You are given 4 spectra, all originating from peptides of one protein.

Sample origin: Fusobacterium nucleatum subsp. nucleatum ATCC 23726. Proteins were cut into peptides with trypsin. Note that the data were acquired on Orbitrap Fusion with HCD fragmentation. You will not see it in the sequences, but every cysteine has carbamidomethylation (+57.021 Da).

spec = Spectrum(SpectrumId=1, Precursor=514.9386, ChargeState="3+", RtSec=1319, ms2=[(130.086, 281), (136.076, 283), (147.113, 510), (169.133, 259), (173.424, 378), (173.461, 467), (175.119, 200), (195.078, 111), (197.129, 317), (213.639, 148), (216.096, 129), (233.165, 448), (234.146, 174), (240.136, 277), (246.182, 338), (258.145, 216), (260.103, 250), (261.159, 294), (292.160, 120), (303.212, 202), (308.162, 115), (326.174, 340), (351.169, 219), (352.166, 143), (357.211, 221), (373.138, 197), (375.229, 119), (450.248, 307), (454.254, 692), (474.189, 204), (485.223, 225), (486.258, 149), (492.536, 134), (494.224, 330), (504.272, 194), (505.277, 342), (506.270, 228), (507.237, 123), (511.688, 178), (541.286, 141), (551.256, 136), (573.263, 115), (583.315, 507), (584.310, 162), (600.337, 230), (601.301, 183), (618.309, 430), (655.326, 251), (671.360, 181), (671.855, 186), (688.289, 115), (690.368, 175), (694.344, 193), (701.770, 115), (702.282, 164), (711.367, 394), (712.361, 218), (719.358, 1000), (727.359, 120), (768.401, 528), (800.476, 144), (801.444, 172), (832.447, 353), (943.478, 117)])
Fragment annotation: {"147.113": "y1 +K", "246.182": "y2 +V", "375.229": "y3 +E", "504.272": "y4 +E", "618.309": "y5 +N", "719.358": "y6 +T", "832.447": "y7 +L", "258.145": "b2 +KE", "583.315": "b5 +PVE", "292.160": "b5 2+", "711.367": "b6 +Q", "130.086": "y1-NH3", "357.211": "y3-H2O", "486.258": "y4-H2O", "943.478": "y8-NH3", "240.136": "b2-H2O", "694.344": "b6-NH3", "454.254": "b8-H2O 2+", "308.162": "int(EPV-H2O)", "326.174": "int(EPV)", "373.138": "int(NEE)"}
Peptide matches:
1) KEPVEQLTNEEVK - 99%

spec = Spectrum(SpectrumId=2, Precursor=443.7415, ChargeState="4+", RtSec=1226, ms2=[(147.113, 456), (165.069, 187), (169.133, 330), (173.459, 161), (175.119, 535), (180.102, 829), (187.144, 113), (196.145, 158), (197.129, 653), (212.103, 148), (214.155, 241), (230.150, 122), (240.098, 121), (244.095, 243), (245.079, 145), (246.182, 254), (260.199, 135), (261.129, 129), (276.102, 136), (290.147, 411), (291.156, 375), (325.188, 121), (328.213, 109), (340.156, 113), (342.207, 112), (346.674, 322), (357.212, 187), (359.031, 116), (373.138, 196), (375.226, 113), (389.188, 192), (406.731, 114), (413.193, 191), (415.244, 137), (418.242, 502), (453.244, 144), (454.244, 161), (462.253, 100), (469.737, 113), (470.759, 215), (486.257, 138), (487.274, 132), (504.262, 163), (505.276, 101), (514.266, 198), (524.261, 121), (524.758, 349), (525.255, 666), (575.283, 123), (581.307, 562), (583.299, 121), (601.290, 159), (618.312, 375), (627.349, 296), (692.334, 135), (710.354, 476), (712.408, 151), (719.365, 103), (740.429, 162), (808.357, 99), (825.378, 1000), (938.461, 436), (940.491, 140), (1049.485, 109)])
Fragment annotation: {"147.113": "y1 +K", "246.182": "y2 +V", "375.226": "y3 +E", "504.262": "y4 +E", "618.312": "y5 +N", "719.365": "y6 +T", "230.150": "b2 +TK", "342.207": "b6 2+", "406.731": "b7 2+ +E", "470.759": "b8 2+ +Q", "357.212": "y3-H2O", "486.257": "y4-H2O", "601.290": "y5-NH3", "462.253": "b8-NH3 2+"}
Peptide matches:
1) TKKEPVEQLTNEEVK - 99%
Likely co-fragmented peptide: LM[Oxidation]QIDEYKDR, 3+, precursor 442.88. Ions: y1 175.119, b2 261.129, y2 290.147, b3 389.188, y3 418.242, y4 581.307, y6 825.378, y7 938.461

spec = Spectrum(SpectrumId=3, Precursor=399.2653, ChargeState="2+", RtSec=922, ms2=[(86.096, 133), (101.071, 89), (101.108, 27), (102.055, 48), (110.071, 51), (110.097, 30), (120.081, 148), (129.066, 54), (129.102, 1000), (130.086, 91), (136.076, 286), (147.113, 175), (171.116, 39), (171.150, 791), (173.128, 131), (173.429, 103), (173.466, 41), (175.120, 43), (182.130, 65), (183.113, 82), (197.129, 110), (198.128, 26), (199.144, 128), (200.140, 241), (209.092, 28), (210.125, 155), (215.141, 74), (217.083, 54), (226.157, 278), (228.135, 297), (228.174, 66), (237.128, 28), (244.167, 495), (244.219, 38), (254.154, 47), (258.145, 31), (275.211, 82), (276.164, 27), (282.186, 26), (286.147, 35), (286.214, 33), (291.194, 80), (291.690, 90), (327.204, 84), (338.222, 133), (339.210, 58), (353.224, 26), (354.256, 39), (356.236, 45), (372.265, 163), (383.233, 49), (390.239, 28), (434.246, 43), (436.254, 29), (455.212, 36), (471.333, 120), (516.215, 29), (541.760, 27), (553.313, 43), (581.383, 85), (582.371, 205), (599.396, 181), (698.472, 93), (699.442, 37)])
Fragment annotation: {"147.113": "y1 +K", "244.167": "y2 +P", "372.265": "y3 +K", "471.333": "y4 +V", "599.396": "y5 +Q", "698.472": "y6 +V", "199.144": "b2 +VV", "327.204": "b3 +Q", "129.102": "y1-H2O", "130.086": "y1-NH3", "226.157": "y2-H2O", "582.371": "y5-NH3", "291.690": "y5-NH3 2+", "171.150": "a2", "101.071": "imm(Q)", "101.108": "imm(K)"}
Peptide matches:
1) VVQVKPK - 98%

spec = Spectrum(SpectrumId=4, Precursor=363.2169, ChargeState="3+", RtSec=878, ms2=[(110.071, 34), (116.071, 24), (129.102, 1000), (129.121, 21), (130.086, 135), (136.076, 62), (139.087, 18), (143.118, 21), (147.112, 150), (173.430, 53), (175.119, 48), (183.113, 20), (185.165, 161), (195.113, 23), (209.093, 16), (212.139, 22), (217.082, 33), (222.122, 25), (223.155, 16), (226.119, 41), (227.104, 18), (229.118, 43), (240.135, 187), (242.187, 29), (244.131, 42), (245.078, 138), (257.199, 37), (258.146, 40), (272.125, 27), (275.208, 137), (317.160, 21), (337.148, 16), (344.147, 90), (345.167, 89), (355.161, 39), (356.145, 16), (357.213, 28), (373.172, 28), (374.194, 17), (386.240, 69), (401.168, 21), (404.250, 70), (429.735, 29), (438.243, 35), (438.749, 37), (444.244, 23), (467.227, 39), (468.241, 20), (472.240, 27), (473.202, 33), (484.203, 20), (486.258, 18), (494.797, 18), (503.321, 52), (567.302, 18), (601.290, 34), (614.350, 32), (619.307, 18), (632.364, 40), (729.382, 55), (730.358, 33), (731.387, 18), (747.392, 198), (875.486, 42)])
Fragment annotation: {"147.112": "y1 +K", "275.208": "y2 +K", "404.250": "y3 +E", "503.321": "y4 +V", "632.364": "y5 +E", "747.392": "y6 +D", "374.194": "y6 2+", "875.486": "y7 +K", "438.243": "y7 2+", "494.797": "y8 2+ +I", "129.102": "y1-H2O", "130.086": "y1-NH3", "257.199": "y2-H2O", "386.240": "y3-H2O", "614.350": "y5-H2O", "729.382": "y6-H2O", "730.358": "y6-NH3", "429.735": "y7-NH3 2+", "185.165": "a2", "357.213": "precursor-H2O 3+", "344.147": "int(DEV)", "355.161": "int(KDE-H2O)", "373.172": "int(KDE)", "472.240": "int(KDEV)", "486.258": "int(IKDE)"}
Peptide matches:
1) VIKDEVEKK - 99%

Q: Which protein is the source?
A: Uncharacterized protein (HMPREF0397_0092, D5RA57).

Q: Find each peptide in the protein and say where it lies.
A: VVQVKPK (13-19), VIKDEVEKK (161-169), TKKEPVEQLTNEEVK (231-245), KEPVEQLTNEEVK (233-245).

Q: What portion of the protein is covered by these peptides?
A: The sequence coverage is 31 of 261 residues, equal to 12%.